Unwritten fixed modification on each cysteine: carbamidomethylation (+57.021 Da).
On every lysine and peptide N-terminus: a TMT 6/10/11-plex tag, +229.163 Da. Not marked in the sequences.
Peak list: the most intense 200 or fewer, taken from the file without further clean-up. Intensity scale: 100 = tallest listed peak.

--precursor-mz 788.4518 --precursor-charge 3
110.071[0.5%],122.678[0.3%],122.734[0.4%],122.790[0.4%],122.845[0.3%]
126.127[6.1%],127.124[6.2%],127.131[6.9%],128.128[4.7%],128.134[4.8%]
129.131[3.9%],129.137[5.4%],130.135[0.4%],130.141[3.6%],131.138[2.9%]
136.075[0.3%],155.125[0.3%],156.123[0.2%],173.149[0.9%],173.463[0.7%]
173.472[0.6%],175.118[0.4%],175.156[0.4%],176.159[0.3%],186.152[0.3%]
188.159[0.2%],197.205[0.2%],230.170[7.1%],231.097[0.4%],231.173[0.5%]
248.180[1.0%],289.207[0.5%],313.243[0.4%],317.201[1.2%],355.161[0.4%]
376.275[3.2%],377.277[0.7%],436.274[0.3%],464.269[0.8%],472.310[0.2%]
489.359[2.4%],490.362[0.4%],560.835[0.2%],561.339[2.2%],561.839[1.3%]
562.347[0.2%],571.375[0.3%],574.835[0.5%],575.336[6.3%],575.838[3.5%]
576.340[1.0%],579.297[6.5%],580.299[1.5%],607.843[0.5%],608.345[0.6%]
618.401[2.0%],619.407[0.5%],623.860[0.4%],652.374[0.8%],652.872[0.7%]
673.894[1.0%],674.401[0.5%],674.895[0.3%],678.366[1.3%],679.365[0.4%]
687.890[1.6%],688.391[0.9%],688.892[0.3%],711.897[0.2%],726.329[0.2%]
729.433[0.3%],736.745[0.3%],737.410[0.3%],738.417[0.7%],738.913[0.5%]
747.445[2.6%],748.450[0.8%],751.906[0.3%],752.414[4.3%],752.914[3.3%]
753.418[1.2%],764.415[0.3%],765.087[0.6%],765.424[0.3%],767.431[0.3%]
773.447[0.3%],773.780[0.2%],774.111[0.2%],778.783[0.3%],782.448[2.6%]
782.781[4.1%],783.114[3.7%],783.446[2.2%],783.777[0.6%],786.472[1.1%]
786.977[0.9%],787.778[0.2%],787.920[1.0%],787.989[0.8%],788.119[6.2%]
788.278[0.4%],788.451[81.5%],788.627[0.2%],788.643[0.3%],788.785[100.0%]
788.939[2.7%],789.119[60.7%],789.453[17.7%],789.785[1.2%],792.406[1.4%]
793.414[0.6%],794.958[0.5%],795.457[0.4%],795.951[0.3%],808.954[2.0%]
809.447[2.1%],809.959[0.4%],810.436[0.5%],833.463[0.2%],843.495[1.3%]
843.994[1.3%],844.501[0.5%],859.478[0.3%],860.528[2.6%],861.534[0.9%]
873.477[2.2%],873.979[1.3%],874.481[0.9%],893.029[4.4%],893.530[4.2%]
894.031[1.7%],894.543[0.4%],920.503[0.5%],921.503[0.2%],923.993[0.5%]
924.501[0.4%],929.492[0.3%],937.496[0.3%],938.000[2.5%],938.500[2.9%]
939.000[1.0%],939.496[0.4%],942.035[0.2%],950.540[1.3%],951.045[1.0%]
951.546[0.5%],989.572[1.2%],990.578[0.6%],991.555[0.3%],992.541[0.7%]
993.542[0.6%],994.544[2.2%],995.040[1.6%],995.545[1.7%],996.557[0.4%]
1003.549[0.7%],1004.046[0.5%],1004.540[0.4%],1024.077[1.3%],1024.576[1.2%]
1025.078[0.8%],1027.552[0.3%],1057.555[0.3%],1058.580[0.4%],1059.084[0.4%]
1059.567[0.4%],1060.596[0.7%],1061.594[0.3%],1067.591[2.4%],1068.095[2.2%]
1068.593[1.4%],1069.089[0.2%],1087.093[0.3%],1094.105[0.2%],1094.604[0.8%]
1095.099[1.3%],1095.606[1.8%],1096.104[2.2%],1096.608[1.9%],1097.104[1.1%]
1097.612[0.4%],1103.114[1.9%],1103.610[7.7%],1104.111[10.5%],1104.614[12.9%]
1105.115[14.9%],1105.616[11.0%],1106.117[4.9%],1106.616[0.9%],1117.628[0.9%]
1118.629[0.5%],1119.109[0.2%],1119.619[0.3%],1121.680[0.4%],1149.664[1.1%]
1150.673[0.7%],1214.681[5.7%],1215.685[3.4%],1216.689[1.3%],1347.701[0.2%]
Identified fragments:
376.275 y1 +K
489.359 y2 +L
618.401 y3 +E
747.445 y4 +E
860.528 y5 +I
989.572 y6 +E
1117.628 y8 +GA
1214.681 y9 +P
607.843 y9²⁺
786.472 y10²⁺ +K
843.495 y11²⁺ +N
893.029 y12²⁺ +V
950.540 y13²⁺ +D
1024.077 y14²⁺ +F
317.201 b1 +S
464.269 b2 +F
579.297 b3 +D
678.366 b4 +V
792.406 b5 +N
1149.664 b6 +K
575.336 b6²⁺
623.860 b7²⁺ +P
652.374 b8²⁺ +G
687.890 b9²⁺ +A
752.414 b10²⁺ +E
808.954 b11²⁺ +I
873.477 b12²⁺ +E
938.000 b13²⁺ +E
994.544 b14²⁺ +L
729.433 y4-H2O
942.035 y13-NH3²⁺
929.492 b13-NH3²⁺
289.207 a1
436.274 a2
764.415 a5
782.448 parent-H2O³⁺
788.451 parent³⁺
355.161 int PGAE
472.310 int NK
571.375 int VNK
230.170 intact tag
126.127 reporter ion
127.124 reporter ion
127.131 reporter ion
128.128 reporter ion
128.134 reporter ion
129.131 reporter ion
129.137 reporter ion
130.135 reporter ion
130.141 reporter ion
131.138 reporter ion
231.173 intact tag+i
377.277 y1+i
490.362 y2+i
575.838 b6²⁺+i
576.340 b6²⁺+2i
580.299 b3+i
608.345 y9²⁺+i
619.407 y3+i
652.872 b8²⁺+i
679.365 b4+i
688.391 b9²⁺+i
688.892 b9²⁺+2i
748.450 y4+i
752.914 b10²⁺+i
753.418 b10²⁺+2i
782.781 parent-H2O³⁺+i
783.114 parent-H2O³⁺+2i
783.446 parent-H2O³⁺+3i
786.977 y10²⁺+i
788.785 parent³⁺+i
789.119 parent³⁺+2i
789.453 parent³⁺+3i
793.414 b5+i
843.994 y11²⁺+i
844.501 y11²⁺+2i
861.534 y5+i
873.979 b12²⁺+i
874.481 b12²⁺+2i
893.530 y12²⁺+i
894.031 y12²⁺+2i
938.500 b13²⁺+i
939.000 b13²⁺+2i
939.496 b13²⁺+3i
951.045 y13²⁺+i
951.546 y13²⁺+2i
990.578 y6+i
995.040 b14²⁺+i
995.545 b14²⁺+2i
1024.576 y14²⁺+i
1025.078 y14²⁺+2i
1118.629 y8+i
1150.673 b6+i
1215.685 y9+i
1216.689 y9+2i
Shortlist:
1. SFDVNKPGAEIEELK - 0.99
PTMs: only the fixed ones
Calculated monoisotopic mass: 2362.3353 Da
Intensity explained: 77%
Bonds covered: 14 of 14
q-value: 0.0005
Precursor neutral mass: 2362.334 Da
Stretches of unproven order: none

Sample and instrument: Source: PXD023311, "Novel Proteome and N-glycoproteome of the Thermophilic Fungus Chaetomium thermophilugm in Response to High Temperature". Species of origin: Thermochaetoides thermophila. Experimental condition: strain: CGMCC 3.17990; material: mycelium; medium: CCM medium; time: 3 days growth; temperature: 30, 50 and 55 °C mixed in one TMT set; fraction: 16. The enzyme used for digestion was trypsin. Precursors were fragmented using HCD; instrument: Q Exactive Plus.